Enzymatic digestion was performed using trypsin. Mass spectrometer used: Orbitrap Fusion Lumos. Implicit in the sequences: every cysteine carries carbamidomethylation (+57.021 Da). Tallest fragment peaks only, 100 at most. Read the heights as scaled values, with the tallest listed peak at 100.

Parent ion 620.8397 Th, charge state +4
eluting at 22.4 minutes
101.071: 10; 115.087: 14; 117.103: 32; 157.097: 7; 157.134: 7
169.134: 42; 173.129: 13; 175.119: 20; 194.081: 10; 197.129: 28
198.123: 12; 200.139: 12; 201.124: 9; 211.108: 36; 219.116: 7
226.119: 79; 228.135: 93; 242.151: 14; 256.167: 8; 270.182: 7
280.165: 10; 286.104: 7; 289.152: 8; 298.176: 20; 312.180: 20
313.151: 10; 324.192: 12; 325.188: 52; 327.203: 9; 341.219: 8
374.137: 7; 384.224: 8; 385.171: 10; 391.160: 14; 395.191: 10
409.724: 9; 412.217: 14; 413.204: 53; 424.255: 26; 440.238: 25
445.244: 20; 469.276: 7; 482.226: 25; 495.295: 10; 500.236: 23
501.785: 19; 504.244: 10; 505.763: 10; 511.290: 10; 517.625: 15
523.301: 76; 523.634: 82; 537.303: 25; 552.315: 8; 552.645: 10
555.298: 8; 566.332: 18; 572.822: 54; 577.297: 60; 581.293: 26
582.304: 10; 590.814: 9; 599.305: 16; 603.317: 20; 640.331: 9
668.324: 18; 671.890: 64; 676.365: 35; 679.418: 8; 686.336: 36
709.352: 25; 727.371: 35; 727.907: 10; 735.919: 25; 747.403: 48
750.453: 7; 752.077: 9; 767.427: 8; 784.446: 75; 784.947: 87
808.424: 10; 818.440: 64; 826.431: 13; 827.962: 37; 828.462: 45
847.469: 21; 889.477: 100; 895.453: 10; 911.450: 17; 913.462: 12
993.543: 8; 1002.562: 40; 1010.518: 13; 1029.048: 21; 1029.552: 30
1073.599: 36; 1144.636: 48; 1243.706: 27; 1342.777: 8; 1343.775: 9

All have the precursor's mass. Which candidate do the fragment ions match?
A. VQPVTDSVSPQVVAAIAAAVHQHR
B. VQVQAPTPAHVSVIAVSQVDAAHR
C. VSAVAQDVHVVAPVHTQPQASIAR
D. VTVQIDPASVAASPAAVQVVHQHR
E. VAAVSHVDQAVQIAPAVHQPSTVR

Best fit: A
b and y ions that find a matching peak: 34 for A, 5 for B, 1 for C, 13 for D and 5 for E.

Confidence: almost certain, 99%
Peak labels:
m/z 101.07: imm Q
m/z 169.13: internal PV-CO
m/z 173.13: internal VT-CO
m/z 175.12: y1
m/z 197.13: internal PV
m/z 198.12: internal QP-CO
m/z 200.14: a2
m/z 201.12: internal VT
m/z 211.11: b2-NH3
m/z 226.12: internal QP
m/z 228.14: b2
m/z 242.15: internal VAA
m/z 256.17: internal AAI
m/z 270.18: internal VVA
m/z 280.17: internal PVT-H2O
m/z 289.15: y4^2
m/z 298.18: internal PVT
m/z 312.18: y2
m/z 313.15: internal SPQ
m/z 325.19: b3
m/z 327.20: internal QVV
m/z 341.22: internal VVAA
m/z 409.72: y7^2
m/z 412.22: internal VSPQ
m/z 413.20: internal PVTD
m/z 424.26: b4
m/z 440.24: y3
m/z 445.24: y8^2
m/z 495.30: internal PQVVA
m/z 500.24: internal PVTDS
m/z 501.79: y9^2
m/z 523.30: y15^3
m/z 523.63: y15^3 iso1
m/z 537.30: y10^2
m/z 552.32: y16^3
m/z 552.65: y16^3 iso1
m/z 566.33: internal PQVVAA
m/z 572.82: y11^2
m/z 577.30: y4
m/z 599.31: internal PVTDSV
m/z 640.33: b6
m/z 671.89: y13^2
m/z 676.37: y5
m/z 709.35: b7-H2O
m/z 727.37: b7
m/z 735.92: y14^2
m/z 747.40: y6
m/z 784.45: y15^2
m/z 784.95: y15^2 iso1
m/z 808.42: b8-H2O
m/z 818.44: y7
m/z 826.43: b8
m/z 827.96: y16^2
m/z 828.46: y16^2 iso1
m/z 889.48: y8
m/z 895.45: b9-H2O
m/z 913.46: b9
m/z 1002.56: y9
m/z 1010.52: b10
m/z 1029.05: y20^2
m/z 1029.55: y20^2 iso1
m/z 1073.60: y10
m/z 1144.64: y11
m/z 1243.71: y12
m/z 1342.78: y13
m/z 1343.78: y13 iso1